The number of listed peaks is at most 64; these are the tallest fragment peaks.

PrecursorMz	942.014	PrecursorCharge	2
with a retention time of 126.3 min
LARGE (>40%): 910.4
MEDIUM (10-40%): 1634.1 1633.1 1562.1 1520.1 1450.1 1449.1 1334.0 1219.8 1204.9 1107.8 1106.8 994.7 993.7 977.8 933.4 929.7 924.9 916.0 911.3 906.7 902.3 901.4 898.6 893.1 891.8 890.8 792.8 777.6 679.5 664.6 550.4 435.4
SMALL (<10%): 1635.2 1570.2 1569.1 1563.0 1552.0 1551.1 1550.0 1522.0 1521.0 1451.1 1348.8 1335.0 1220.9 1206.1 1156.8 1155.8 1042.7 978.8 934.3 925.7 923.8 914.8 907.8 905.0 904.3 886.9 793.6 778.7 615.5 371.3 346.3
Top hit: HLIATQLLSNLEDIM(+15.99)R (confidence 90%)
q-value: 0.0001; Protein's organism: Homo sapiens; Measured neutral mass: 1882.013 Da; Residues whose order the peaks leave open: H1-L2, A4-Q6, D13-I14, M15-R16
Peaks accounted for:
mz,ion
933.4,prec-H2O++
993.7,y8+
1106.8,y9+
890.8,b8+
1633.1,y14+
777.6,b7+
1634.1,y14+ M+1
1449.1,b13+ or y12+
1219.8,y10+
435.4,y3+ or b4+
906.7,y7+
994.7,y8+ M+1
792.8,y6+
1520.1,y13+
977.8,b9+
664.6,b6+
1107.8,y9+ M+1
1204.9,b11+
1334.0,b12+
550.4,y4+
679.5,y5+
1562.1,b14+
1335.0,b12+ M+1
778.7,b7+ M+1
907.8,y7+ M+1
1521.0,y13+ M+1
1220.9,y10+ M+1
978.8,b9+ M+1
346.3,b3-H2O+
1563.0,b14+ M+1
1206.1,b11+ M+1
793.6,y6+ M+1

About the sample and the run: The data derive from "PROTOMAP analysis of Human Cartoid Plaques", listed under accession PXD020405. The sample comes from Homo sapiens. The study compares the proteome of ruptured (ulcerated) regions of human carotid atherosclerotic plaques with stable plaque tissue from the same specimens, using the PROTOMAP approach. Sample details: material: carotid atherosclerotic plaque tissue; clinical group: carotid atherosclerosis; method: SDS-PAGE in-gel tryptic digest, label-free LC-MS/MS; fraction: gel band 7. Proteins were cut into peptides with trypsin. Fragmentation technique: CID. Low-resolution MS/MS; allow 0.5 m/z on fragment masses.